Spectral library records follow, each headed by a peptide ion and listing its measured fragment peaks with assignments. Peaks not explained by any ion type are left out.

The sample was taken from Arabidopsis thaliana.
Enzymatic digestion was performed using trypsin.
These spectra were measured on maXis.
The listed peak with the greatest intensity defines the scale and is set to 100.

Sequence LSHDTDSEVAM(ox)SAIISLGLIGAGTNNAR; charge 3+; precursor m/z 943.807
360.199	3	y3
474.240	5	y4
575.291	14	y5
632.311	56	y6
671.781	7	b13-H2O(2+)
680.789	5	b13(2+)
703.347	29	y7
728.327	4	b14-H2O(2+)
737.329	10	b14(2+)
742.360	5	y8-H2O
760.368	100	y8
793.872	7	b15(2+)
828.384	10	b16-H2O(2+)
837.385	7	b16(2+)
873.451	30	y9
884.925	9	b17-H2O(2+)
885.358	2	b8
913.447	4	b18-H2O(2+)
922.440	25	b18(2+)
969.971	6	b19-H2O(2+)
978.980	25	b19(2+)
986.541	7	y10
1026.511	2	b20-H2O(2+)
1035.527	15	b20(2+)
1043.559	36	y11
1055.470	2	b10
1064.033	9	b21(2+)
1099.551	9	b22(2+)
1128.068	2	b23(2+)
1156.637	7	y12
1202.505	2	b11
1243.672	9	y13
1356.759	3	y14
1357.756	4	y14 iso1
1360.570	2	b13
1473.651	4	b14
1586.736	3	b15
Reliability: 99%

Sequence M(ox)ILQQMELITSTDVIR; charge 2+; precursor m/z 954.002
233.129	20	a2
261.124	21	b2
310.212	12	b3-CH4SO
374.209	44	b3
502.266	26	b4
502.297	16	y4
603.348	7	y5
630.326	16	b5
690.377	41	y6
758.391	15	y13-H2O(2+)
761.364	21	b6
791.427	100	y7
890.411	18	b7
904.508	46	y8
945.487	9	p-NH3(2+)
1003.490	25	b8
1017.590	38	y9
1116.572	8	b9
1146.623	24	y10
1277.677	25	y11
Reliability: 99%